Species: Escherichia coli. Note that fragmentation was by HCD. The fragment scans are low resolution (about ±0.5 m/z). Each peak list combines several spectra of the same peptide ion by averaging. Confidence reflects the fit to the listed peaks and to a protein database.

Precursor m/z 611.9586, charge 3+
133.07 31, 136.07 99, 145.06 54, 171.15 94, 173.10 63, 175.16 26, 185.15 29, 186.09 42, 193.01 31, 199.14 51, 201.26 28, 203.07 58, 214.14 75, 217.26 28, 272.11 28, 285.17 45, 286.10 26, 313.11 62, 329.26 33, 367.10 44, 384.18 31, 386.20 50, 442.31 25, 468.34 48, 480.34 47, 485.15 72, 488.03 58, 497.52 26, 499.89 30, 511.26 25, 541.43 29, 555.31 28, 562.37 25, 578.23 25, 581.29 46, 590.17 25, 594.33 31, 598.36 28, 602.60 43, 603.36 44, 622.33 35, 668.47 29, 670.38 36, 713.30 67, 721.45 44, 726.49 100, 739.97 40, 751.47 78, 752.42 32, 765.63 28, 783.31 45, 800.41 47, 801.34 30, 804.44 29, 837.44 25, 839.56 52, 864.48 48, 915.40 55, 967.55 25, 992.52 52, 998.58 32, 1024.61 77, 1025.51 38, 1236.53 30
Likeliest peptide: TAVNVIGYTDSTGGHDLN (high)
Chemical formula: C77H120N22O30
Theoretical neutral mass: 1832.8541 Da
Intensity explained: 27%
Backbone bonds with an ion: 11 of 17
Organism: Escherichia coli
Residues whose order the peaks leave open: T1-A2, Y8-T9, T12-G13, G14-L17
Peak assignments:
133.07 31 y1, 136.07 99 immonium Y, 145.06 54 a2, 171.15 94 unassigned, 173.10 63 b2, 175.16 26 unassigned, 185.15 29 unassigned, 186.09 42 unassigned, 193.01 31 unassigned, 199.14 51 unassigned, 201.26 28 unassigned, 203.07 58 unassigned, 214.14 75 unassigned, 217.26 28 unassigned, 272.11 28 b3, 285.17 45 unassigned, 286.10 26 unassigned, 313.11 62 unassigned, 329.26 33 unassigned, 367.10 44 unassigned, 384.18 31 unassigned, 386.20 50 b4, 442.31 25 unassigned, 468.34 48 unassigned, 480.34 47 unassigned, 485.15 72 b5, 488.03 58 unassigned, 497.52 26 unassigned, 499.89 30 y10-H2O²⁺, 511.26 25 unassigned, 541.43 29 unassigned, 555.31 28 y5, 562.37 25 unassigned, 578.23 25 unassigned, 581.29 46 unassigned, 590.17 25 y11²⁺, 594.33 31 unassigned, 598.36 28 b6, 602.60 43 unassigned, 603.36 44 unassigned, 622.33 35 unassigned, 668.47 29 unassigned, 670.38 36 unassigned, 713.30 67 y7, 721.45 44 unassigned, 726.49 100 unassigned, 739.97 40 unassigned, 751.47 78 unassigned, 752.42 32 unassigned, 765.63 28 unassigned, 783.31 45 unassigned, 800.41 47 y8, 801.34 30 y8 13C, 804.44 29 unassigned, 837.44 25 unassigned, 839.56 52 unassigned, 864.48 48 unassigned, 915.40 55 y9, 967.55 25 unassigned, 992.52 52 unassigned, 998.58 32 unassigned, 1024.61 77 unassigned, 1025.51 38 unassigned, 1236.53 30 y12